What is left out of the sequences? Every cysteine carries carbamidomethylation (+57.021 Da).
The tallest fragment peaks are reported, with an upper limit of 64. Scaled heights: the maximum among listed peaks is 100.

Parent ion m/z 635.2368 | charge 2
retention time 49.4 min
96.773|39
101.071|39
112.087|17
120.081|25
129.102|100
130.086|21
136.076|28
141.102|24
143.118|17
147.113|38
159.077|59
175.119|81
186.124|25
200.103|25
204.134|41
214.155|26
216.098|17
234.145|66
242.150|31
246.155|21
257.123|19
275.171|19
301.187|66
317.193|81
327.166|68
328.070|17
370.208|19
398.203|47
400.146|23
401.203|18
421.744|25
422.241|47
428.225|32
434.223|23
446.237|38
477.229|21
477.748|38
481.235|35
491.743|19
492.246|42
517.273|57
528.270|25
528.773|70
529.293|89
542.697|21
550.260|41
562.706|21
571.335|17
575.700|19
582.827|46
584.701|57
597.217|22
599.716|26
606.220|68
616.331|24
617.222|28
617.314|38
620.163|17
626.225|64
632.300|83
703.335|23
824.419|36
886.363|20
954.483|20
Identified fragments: 175.119 is y1, 246.155 is y2, 317.193 is y3, 446.237 is y4, 517.273 is y5, 632.300 is y6, 703.335 is y7, 542.697 is y11(2+), 257.123 is b3, 428.225 is y4-18, 620.163 is b7-18, 101.071 is a1, 626.225 is p-18(2+), 200.103 is internal GAA, 112.087 is imm(R-17)
Assignment: QGAAADADAEAAR, carrying an iron(III) ion in place of three protons (+52.911 Da) at an undetermined site
Reliability: highly likely
Measured neutral mass: 1268.459 Da

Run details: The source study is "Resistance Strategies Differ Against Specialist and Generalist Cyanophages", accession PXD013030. The sample: organism: Synechococcus; treatment: cyanophage infection. Proteolytic enzyme: trypsin. Instrument and fragmentation method: Q Exactive, HCD.